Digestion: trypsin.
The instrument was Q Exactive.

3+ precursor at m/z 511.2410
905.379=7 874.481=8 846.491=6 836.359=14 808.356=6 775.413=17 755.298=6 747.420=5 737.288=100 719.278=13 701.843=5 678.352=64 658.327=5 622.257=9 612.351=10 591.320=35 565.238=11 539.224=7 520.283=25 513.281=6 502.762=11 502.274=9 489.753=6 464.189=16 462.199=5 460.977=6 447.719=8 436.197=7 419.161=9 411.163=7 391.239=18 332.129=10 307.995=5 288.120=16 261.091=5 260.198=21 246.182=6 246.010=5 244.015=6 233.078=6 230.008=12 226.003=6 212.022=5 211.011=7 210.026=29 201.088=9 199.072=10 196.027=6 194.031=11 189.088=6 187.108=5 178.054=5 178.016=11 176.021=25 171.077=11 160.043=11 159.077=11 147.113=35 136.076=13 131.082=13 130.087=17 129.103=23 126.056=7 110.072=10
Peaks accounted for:
| m/z | ion |
|---|---|
| 110.072 | imm. H |
| 129.103 | y1-H2O |
| 130.087 | y1-NH3 |
| 131.082 | int. TG-CO |
| 147.113 | y1 |
| 159.077 | int. TG |
| 187.108 | int. VS |
| 189.088 | a2 |
| 199.072 | b2-H2O |
| 201.088 | int. AE |
| 260.198 | y2 |
| 261.091 | int. EM |
| 288.120 | int. SAE |
| 332.129 | int. AEM |
| 391.239 | y3 |
| 411.163 | int. HTGD |
| 419.161 | int. SAEM |
| 462.199 | b10-H2O^2+ |
| 464.189 | b5-H2O |
| 502.274 | y4-H2O |
| 520.283 | y4 |
| 565.238 | b6-H2O |
| 591.320 | y5 |
| 622.257 | b7-H2O |
| 658.327 | y13^2+ |
| 678.352 | y6 |
| 701.843 | y14^2+ |
| 737.288 | b8-H2O |
| 755.298 | b8 |
| 836.359 | b9-H2O |
Likeliest peptide: ESGAHTGDVSAEMLK
How sure: secure, 99%
Lower-ranked matches: none close
Formula: C62H102N18O25S | Theoretical neutral mass: 1530.6984 Da | Precursor error: +1.8 ppm | Explained intensity: 63% | Bonds covered: 9 of 14 | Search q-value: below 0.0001 | Residues whose order the peaks leave open: G3-D8